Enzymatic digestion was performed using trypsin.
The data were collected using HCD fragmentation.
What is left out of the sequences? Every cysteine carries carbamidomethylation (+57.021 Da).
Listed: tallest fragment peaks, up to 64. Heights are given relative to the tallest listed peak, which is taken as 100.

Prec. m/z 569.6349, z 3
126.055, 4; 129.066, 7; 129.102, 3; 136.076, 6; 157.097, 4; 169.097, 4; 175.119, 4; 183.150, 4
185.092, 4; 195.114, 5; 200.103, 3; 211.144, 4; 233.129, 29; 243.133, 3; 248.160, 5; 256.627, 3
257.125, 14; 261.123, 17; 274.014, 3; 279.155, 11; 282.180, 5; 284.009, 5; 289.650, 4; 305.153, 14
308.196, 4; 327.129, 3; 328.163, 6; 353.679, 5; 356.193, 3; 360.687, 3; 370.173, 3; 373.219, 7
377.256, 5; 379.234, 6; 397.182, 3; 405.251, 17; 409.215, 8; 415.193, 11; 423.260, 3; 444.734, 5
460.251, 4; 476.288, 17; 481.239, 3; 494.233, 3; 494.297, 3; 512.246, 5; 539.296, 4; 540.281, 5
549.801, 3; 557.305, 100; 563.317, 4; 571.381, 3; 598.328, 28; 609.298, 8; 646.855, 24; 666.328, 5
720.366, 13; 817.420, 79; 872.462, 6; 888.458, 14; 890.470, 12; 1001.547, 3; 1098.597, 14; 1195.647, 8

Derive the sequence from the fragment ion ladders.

For the precursor at m/z 569.6349 in charge state 3+, the neutral mass is 1705.883 Da.

Reading the y ions from the C-terminus, with water plus a proton (19.018) as the start:
y1 175.119: +156.101 = R
y3 373.219: +198.100 = a mass that would fit P + T
y4 460.251: +87.032 = S
y5 557.305: +97.054 = P
y6 720.366: +163.061 = Y
y7 817.420: +97.054 = P
y8 888.458: +71.038 = A
y9 1001.547: +113.089 = L/I
y10 1098.597: +97.050 = P
y11 1195.647: +97.050 = P
Beyond the last y ion, up to the whole peptide (MH+): 511.24 = residues not identified by this step

b fragments, read from the N-terminus, starting with one proton (1.007):
b ion 129.066: +128.059 = a mass that would fit Q, or A + G
b ion 257.125: +128.059 = Q
b ion 328.163: +71.038 = A
b ion 415.193: +87.030 = S
b ion 512.246: +97.053 = P
b ion 609.298: +97.052 = P
b ion 890.470: +281.172 = residues not identified by this step

These steps get as far as [gap 128.059]QASPPPLAPYPS[gap 198.100]R, leaving the gaps open. L is written for L/I.

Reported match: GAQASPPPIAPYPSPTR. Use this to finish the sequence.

GA accounts for the 128.059 gap (calc. 128.059).
PT accounts for the 198.100 gap (calc. 198.100).
Whole peptide: calculated 1705.879 Da, measured 1705.883.

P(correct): 99%
What each peak is:
  175.119 y1 +R
  373.219 y3 +PT
  460.251 y4 +S
  557.305 y5 +P
  279.155 y5++
  720.366 y6 +Y
  360.687 y6++
  817.420 y7 +P
  409.215 y7++
  888.458 y8 +A
  444.734 y8++
  1001.547 y9 +I
  1098.597 y10 +P
  549.801 y10++
  1195.647 y11 +P
  598.328 y11++
  646.855 y12++ +P
  129.066 b2 +GA
  257.125 b3 +Q
  328.163 b4 +A
  415.193 b5 +S
  512.246 b6 +P
  609.298 b7 +P
  890.470 b10 +PIA
  356.193 y3-NH3
  539.296 y5-H2O
  540.281 y5-NH3
  397.182 b5-H2O
  494.233 b6-H2O
  872.462 b10-H2O
  157.097 SP-CO internal
  169.097 AP internal
  183.150 PI-CO internal
  185.092 SP internal
  195.114 PP internal
  200.103 AQ internal
  211.144 PI internal
  233.129 PY-CO internal
  261.123 PY internal
  282.180 PIA internal
  308.196 PPI internal
  379.234 PPIA internal
  405.251 PPPI internal
  476.288 PPPIA internal
  136.076 Imm-Y